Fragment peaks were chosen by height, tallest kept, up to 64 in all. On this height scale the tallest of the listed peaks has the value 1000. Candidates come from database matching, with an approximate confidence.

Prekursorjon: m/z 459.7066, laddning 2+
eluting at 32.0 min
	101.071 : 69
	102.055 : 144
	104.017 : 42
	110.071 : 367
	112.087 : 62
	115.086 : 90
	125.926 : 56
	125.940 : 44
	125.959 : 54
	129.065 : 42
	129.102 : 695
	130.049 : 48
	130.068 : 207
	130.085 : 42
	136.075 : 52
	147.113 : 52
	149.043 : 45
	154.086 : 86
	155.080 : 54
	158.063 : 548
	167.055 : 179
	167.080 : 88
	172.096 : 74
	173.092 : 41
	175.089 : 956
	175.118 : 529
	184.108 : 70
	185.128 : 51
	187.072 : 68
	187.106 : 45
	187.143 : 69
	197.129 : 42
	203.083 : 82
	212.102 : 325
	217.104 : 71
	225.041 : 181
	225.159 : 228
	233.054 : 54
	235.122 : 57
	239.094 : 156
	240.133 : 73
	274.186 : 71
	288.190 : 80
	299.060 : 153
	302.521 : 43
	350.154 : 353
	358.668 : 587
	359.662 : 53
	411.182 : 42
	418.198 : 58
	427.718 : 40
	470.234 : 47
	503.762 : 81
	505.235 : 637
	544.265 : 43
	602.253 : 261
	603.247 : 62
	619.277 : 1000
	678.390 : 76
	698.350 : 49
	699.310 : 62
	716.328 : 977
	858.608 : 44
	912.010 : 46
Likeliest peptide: CVPNSNER (confidence 0.99)
Mods: none; Elemental formula: C35H59N13O14S; Mass error: -4.2 ppm; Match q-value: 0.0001; Observed mass: 917.399 Da
Interpreted peaks:
  102.055 E immonium
  112.087 R-NH3 immonium
  175.089 a2
  175.118 y1
  184.108 PN-CO internal
  197.129 VP internal
  203.083 b2
  212.102 PN internal
  350.154 y6-NH3^2
  358.668 y6^2
  418.198 y3
  505.235 y4
  602.253 y5-NH3
  619.277 y5
  699.310 y6-NH3
  716.328 y6

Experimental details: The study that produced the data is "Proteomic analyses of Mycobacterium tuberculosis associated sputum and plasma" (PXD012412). Organisms in this study: Mycobacterium tuberculosis and Homo sapiens. Recorded for this sample: extract: FASP tryptic digest. Digestion enzyme: trypsin. MS2 spectra: HCD, acquired on Q Exactive.